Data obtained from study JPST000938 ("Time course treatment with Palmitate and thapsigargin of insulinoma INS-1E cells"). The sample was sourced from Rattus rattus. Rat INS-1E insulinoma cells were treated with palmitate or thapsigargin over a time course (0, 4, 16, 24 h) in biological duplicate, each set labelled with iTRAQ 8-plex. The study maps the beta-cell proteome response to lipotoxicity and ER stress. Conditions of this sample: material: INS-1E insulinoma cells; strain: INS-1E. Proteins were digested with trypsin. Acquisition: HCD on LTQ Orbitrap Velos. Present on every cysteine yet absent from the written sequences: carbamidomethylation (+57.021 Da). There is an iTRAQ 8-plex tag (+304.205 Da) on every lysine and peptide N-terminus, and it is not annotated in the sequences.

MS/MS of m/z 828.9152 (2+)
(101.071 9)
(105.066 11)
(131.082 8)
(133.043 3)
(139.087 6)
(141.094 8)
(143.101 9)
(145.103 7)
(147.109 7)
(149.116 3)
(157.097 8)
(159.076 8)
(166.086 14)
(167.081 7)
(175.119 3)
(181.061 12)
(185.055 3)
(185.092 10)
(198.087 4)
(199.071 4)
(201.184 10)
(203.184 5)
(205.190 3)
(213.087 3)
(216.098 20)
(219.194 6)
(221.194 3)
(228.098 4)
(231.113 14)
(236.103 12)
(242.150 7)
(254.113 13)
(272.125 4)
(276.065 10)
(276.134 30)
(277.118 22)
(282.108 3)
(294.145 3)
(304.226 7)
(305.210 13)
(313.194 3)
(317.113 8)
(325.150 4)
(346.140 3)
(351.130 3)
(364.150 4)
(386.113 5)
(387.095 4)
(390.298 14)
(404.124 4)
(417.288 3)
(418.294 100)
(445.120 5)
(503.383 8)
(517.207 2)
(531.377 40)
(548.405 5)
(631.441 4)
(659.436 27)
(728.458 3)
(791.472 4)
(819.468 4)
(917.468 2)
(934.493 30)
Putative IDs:
1. LLQCDPSSASQF: very strong
Mods: only the fixed ones; Formula: C64[13C]7H113N18[15N]O24S; Theoretical neutral mass: 1655.8132 Da; Bond coverage: 7 of 11; Measured neutral mass: 1655.816 Da; Residues whose order the peaks leave open: P6-S10
Matched peaks:
ion	m/z
Q immonium	101.071
internal SA-CO	131.082
C(cam) immonium	133.043
internal PS-CO	157.097
internal SA	159.076
y1	166.086
internal PS-H2O	167.081
internal PS	185.092
internal SQ-H2O	198.087
internal DP	213.087
internal SQ	216.098
internal LQ	242.150
internal PSS-H2O	254.113
internal PSS	272.125
internal CD	276.065
y2-H2O	276.134
y2-NH3	277.118
y2	294.145
cleaved tag	305.210
y3-NH3	364.150
a1	390.298
internal QCD	404.124
b1	418.294
a2	503.383
internal LQCD	517.207
b2	531.377
a3	631.441
b3	659.436
a4	791.472
b4	819.468
b5-NH3	917.468
b5	934.493